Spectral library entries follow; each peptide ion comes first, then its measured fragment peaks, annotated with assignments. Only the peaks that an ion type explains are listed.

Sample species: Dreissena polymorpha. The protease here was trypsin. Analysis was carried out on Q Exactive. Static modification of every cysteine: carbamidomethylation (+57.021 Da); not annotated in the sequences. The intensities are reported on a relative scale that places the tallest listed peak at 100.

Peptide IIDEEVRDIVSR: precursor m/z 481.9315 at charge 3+
[112.087, 9.4] (imm(R-NH3))
[175.119, 31.2] (y1)
[199.180, 40.8] (a2)
[422.755, 24.2] (y7++)
[474.303, 13.3] (y4)
[487.272, 11.9] (y8++)
[551.797, 45.6] (y9++)
[609.310, 100.0] (y10++)
[665.850, 48.8] (y11++)
Estimated confidence: 99%

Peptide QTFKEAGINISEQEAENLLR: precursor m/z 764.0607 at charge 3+
[175.119, 62.6] (y1)
[200.139, 22.1] (int(IN-CO))
[201.123, 14.3] (int(IS))
[212.103, 15.5] (b2-H2O)
[228.134, 17.3] (int(IN))
[242.150, 16.3] (int(AGI))
[288.202, 15.3] (y2)
[477.746, 15.9] (y8-H2O++)
[486.253, 20.5] (b9-H2O++)
[515.332, 29.4] (y4)
[644.373, 29.0] (y5)
[715.410, 79.9] (y6)
[745.356, 14.1] (b7-NH3)
[844.456, 61.6] (y7)
[858.438, 21.5] (b8-NH3)
[875.457, 14.2] (b8)
[955.479, 40.4] (y8-NH3)
[971.491, 15.0] (b9-H2O)
[972.504, 81.5] (y8)
[989.498, 19.8] (b9)
[1083.541, 14.5] (y9-H2O)
[1101.556, 52.4] (y9)
[1102.578, 29.5] (b10)
[1171.571, 22.0] (y10-NH3)
[1188.586, 100.0] (y10)
Estimated confidence: 99%

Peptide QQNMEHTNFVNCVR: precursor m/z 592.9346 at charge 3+
[175.118, 27.2] (y1)
[239.115, 18.1] (b2-H2O)
[240.097, 24.4] (b2-NH3)
[267.109, 9.3] (int(EH))
[353.156, 8.8] (b3-H2O)
[354.138, 21.9] (b3-NH3)
[375.654, 11.1] (b6-H2O++)
[434.217, 15.4] (y3)
[483.202, 9.7] (b8-H2O++)
[484.196, 11.2] (b4-H2O)
[531.237, 8.1] (y4-NH3)
[548.261, 100.0] (y4)
[564.772, 11.3] (y9-H2O++)
[613.239, 28.0] (b5-H2O)
[647.329, 50.6] (y5)
[794.398, 33.6] (y6)
[908.440, 40.7] (y7)
[966.378, 12.4] (b8-NH3)
[1009.494, 37.3] (y8)
[1146.546, 9.8] (y9)
Estimated confidence: 99%